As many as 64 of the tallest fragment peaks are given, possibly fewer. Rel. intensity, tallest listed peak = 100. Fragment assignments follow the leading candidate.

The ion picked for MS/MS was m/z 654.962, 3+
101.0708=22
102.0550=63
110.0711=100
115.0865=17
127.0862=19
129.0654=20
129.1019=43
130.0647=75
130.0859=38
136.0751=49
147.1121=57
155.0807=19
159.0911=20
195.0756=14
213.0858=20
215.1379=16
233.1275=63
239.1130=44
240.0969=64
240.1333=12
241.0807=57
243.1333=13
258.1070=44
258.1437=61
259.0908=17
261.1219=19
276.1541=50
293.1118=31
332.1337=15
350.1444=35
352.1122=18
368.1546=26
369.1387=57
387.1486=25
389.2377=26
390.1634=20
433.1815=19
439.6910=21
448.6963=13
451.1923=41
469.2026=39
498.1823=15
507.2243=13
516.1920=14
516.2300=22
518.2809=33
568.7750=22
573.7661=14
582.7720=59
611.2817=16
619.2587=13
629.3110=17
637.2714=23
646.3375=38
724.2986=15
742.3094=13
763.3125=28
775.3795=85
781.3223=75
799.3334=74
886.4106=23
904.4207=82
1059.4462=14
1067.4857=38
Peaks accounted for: 101.0708 is imm. Q, 102.0550 is a1, 110.0711 is imm. H, 127.0862 is GP-CO internal, 129.1019 is y1-H2O, 130.0859 is y1-NH3, 136.0751 is imm. Y, 147.1121 is y1, 155.0807 is GP internal, 159.0911 is imm. W, 213.0858 is b2-H2O, 215.1379 is EI-CO internal, 233.1275 is PY-CO internal, 239.1130 is TH internal, 240.0969 is EQ-H2O internal, 241.0807 is EE-H2O internal, 243.1333 is EI internal, 258.1070 is EQ internal, 258.1437 is y2-H2O, 259.0908 is EE internal, 261.1219 is PY internal, 276.1541 is y2, 293.1118 is YE internal, 350.1444 is b3-H2O, 368.1546 is b3, 369.1387 is EEQ-H2O internal, 387.1486 is EEQ internal, 389.2377 is y3, 390.1634 is PYE internal, 439.6910 is b8-H2O++, 448.6963 is b8++, 451.1923 is b4-H2O, 469.2026 is b4, 516.1920 is EEQE internal, 518.2809 is y4, 573.7661 is y9-H2O++, 582.7720 is y9++, 611.2817 is y10++, 629.3110 is y5-NH3, 637.2714 is b5-H2O, 646.3375 is y5, 724.2986 is b6-H2O, 742.3094 is b6, 775.3795 is y6, 781.3223 is b7-H2O, 799.3334 is b7, 886.4106 is y7-H2O, 904.4207 is y7, 1059.4462 is b9, 1067.4857 is y8
Proposed sequence: ETHTWSGPYEEQEIEK [high, 99%]
Modifications: none
Monoisotopic mass: 1961.8643 Da
Share of listed intensity explained: 86%
Order not fixed by the main ion series: E1-H3, W5-S6

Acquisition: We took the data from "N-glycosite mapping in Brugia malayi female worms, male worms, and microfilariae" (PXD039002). The sample is from Brugia malayi. Sample conditions: material: whole worms; time: adult female; treatment: PNGase F deglycosylation in 18O water; extract: total tryptic peptides (no enrichment). Digestion protease: trypsin. Note that the data were acquired on Q Exactive with HCD fragmentation.